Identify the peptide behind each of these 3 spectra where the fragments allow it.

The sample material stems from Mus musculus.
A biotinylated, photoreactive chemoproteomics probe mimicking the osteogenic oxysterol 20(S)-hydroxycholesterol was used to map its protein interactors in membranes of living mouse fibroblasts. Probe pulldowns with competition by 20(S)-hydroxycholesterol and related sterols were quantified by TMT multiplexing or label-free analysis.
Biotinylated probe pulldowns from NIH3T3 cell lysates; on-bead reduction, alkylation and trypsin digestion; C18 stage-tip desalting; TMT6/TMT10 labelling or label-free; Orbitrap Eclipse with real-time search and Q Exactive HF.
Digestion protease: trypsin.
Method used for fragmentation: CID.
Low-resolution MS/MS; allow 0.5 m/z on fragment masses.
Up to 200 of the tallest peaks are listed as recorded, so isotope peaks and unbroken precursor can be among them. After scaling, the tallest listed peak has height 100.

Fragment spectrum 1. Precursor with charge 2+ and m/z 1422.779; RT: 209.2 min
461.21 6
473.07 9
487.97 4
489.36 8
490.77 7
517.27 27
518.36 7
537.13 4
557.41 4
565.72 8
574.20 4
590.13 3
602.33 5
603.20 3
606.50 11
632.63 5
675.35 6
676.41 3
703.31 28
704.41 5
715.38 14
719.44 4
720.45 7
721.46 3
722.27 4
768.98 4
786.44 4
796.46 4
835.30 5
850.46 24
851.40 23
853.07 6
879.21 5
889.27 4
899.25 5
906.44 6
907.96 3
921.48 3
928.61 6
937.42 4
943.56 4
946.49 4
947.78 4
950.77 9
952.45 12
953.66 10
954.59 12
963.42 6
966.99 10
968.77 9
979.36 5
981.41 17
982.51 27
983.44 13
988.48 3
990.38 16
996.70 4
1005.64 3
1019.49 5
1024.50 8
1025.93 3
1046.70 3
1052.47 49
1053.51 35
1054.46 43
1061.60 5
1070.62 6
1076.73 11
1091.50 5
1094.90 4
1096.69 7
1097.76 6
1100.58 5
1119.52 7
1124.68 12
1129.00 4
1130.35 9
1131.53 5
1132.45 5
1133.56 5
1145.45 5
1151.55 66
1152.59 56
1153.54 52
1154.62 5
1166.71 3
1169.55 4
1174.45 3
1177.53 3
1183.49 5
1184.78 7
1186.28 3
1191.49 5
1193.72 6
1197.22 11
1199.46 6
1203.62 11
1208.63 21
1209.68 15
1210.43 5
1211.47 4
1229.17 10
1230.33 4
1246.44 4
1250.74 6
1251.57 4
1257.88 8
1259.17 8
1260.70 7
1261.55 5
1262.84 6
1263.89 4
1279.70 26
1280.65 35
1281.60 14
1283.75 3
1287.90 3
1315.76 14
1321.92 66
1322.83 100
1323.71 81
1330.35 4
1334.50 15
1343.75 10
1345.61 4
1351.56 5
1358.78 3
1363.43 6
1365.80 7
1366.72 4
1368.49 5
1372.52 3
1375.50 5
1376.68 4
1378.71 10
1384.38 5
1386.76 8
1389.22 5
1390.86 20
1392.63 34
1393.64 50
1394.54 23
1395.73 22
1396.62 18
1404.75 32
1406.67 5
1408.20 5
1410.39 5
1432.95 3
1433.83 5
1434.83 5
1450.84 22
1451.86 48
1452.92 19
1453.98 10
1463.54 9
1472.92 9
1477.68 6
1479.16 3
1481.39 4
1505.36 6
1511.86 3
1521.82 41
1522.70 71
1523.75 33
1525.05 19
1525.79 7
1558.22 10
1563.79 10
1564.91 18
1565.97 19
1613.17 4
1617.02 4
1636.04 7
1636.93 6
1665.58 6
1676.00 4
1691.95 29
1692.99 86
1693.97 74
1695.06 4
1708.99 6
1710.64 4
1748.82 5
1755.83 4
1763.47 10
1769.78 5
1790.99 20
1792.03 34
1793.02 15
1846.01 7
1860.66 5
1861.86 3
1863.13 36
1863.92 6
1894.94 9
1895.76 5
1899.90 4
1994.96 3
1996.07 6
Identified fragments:
  715.38 y4
  1096.69 y7 +FYA
  1322.83 y9 +PQ(deam)
  1451.86 y10 +E
  1564.91 y11 +I
  1636.04 y12 +A
  1692.99 y13 +G
  1792.03 y14 +V
  1863.13 y15 +A
  517.27 b3 +(tmt)-TAD
  574.20 b4 +G
  703.31 b5 +E
  850.46 b6 +F
  981.41 b7 +M
  1052.47 b8 +A
  1151.55 b9 +V
  1208.63 b10 +G
  1279.70 b11 +A
  1392.63 b12 +I
  1521.82 b13 +E
  1894.94 b16 +PQ(deam)F
  1433.83 y10-H2O
  1846.01 y15-NH3
  963.42 b7-H2O
  1133.56 b9-H2O
  675.35 a5
  1024.50 a8
  518.36 b3 isotope
  704.41 b5 isotope
  1053.51 b8 isotope
  1097.76 y7 isotope
  1152.59 b9 isotope
  1209.68 b10 isotope
  1323.71 y9 isotope
  1452.92 y10 isotope
  1565.97 y11 isotope
  1636.93 y12 isotope
  1693.97 y13 isotope
  1793.02 y14 isotope
  1895.76 b16 isotope
Interpretation: (tmt)-TADGEFMAVGAIEPQ(deam)FYALLLK(tmt) with an M+1 precursor
How sure: 55%
Not ruled out: (tmt)-TADGEFMAVGAIEPQFYALLLK(tmt) with an M+2 precursor 35%

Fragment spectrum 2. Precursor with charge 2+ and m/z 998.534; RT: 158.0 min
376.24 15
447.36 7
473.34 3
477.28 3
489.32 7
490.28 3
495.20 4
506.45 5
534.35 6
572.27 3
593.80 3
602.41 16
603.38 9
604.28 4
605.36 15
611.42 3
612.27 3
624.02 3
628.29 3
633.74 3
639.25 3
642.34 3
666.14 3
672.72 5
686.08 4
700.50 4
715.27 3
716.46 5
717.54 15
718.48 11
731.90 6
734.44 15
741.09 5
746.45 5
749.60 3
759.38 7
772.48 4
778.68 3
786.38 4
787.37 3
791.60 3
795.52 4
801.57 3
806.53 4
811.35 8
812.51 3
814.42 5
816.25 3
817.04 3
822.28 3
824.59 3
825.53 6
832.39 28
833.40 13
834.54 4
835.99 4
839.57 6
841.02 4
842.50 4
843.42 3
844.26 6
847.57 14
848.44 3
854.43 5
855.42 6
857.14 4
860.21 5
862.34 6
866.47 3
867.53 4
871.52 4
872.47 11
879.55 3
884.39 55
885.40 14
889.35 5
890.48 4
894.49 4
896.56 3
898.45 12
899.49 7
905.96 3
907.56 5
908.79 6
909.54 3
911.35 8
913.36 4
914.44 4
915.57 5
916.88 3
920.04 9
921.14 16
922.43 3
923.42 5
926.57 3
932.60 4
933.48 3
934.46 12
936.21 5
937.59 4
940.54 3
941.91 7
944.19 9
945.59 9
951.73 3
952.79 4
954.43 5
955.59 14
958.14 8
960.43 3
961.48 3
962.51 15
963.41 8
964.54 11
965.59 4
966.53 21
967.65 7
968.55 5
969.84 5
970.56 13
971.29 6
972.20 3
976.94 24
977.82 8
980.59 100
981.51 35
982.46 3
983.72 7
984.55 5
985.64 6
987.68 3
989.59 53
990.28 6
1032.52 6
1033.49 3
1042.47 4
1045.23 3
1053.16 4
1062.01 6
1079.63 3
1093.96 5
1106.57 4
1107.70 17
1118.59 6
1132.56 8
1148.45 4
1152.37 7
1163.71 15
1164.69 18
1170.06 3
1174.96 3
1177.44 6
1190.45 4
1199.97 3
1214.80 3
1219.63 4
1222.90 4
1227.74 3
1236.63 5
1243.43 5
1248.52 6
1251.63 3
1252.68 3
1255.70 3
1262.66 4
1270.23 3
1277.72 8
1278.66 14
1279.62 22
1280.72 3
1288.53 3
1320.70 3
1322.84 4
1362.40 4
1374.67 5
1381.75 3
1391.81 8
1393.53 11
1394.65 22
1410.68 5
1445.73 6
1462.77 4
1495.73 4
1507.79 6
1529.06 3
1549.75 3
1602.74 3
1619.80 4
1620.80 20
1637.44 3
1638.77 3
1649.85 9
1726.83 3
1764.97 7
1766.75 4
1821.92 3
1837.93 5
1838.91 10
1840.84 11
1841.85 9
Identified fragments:
  376.24 y1 +K(tmt)
  447.36 y2 +A
  534.35 y3 +S
  734.44 y5 +EA
  847.57 y6 +L
  1107.70 y8 +LF
  1649.85 y13
  934.46 y15++ +FA
  889.35 b8
  1262.66 b11 +LFL
  1462.77 b13 +EA
  1549.75 b14 +S
  1620.80 b15 +A
  716.46 y5-H2O
  759.38 b7-NH3
  872.47 b8-NH3
  1132.56 b10-NH3
  1374.67 b12-NH3
  1445.73 b13-NH3
  605.36 y4 or b5
  989.59 parent-H2O++
  848.44 y6 isotope
  890.48 b8 isotope
Interpretation: QFAEENGLLFLEASAK(tmt)
How sure: 98%
Not ruled out: none in contention
Modifications: a TMT 6/10/11-plex tag on K16 | Calculated monoisotopic mass: 1995.0516 Da | Matched intensity: 17% | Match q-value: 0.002

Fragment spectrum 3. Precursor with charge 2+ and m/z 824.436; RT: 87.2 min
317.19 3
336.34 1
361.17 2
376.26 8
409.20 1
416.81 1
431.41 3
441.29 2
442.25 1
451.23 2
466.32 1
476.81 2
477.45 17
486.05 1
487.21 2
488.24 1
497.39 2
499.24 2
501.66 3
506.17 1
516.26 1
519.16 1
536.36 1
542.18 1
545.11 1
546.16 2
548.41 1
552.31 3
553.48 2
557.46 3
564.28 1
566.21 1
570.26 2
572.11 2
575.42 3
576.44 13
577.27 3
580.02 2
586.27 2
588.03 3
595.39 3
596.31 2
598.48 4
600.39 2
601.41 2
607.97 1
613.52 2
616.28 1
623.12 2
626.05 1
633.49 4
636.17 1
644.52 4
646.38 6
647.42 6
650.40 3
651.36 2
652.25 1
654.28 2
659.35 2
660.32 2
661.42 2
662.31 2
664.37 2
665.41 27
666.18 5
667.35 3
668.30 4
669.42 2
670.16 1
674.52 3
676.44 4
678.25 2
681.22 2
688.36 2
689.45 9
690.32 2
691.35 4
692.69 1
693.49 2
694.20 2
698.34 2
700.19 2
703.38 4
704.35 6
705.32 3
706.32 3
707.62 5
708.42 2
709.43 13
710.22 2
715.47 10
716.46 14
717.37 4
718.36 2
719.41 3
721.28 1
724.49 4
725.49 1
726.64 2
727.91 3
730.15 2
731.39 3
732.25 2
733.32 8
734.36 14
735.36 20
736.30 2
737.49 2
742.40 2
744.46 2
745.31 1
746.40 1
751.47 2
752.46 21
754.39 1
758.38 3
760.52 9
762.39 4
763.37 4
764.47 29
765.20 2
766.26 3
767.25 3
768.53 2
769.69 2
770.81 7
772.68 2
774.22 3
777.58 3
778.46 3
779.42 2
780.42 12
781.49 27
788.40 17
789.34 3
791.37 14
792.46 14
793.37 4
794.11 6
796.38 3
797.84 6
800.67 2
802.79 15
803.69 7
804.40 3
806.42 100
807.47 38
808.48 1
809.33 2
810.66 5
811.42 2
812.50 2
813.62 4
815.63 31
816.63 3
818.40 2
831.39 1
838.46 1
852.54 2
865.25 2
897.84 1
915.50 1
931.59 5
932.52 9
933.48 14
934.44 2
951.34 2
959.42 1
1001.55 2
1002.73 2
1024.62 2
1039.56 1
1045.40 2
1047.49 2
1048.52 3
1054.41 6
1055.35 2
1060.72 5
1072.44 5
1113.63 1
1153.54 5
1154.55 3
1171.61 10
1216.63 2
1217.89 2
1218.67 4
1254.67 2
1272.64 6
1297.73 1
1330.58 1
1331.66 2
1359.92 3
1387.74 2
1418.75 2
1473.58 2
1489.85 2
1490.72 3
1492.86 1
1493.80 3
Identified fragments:
  376.26 y1 +K(tmt)
  477.45 y2 +T
  576.44 y3 +V
  689.45 y4 +L
  931.59 y6 +QN
  1060.72 y7 +E
  1072.44 b9
  1171.61 b10 +V
  1272.64 b11 +T
  570.26 b5-H2O
  1054.41 b9-H2O
  1153.54 b10-H2O
  1254.67 b11-H2O
  815.63 parent-H2O++
  577.27 y3 isotope
  690.32 y4 isotope
Interpretation: EIESEEQNLVTK(tmt)
How sure: 90%
Not ruled out: none in contention
Modifications: a TMT 6/10/11-plex tag on K12 | Calculated monoisotopic mass: 1646.8566 Da | Matched intensity: 14% | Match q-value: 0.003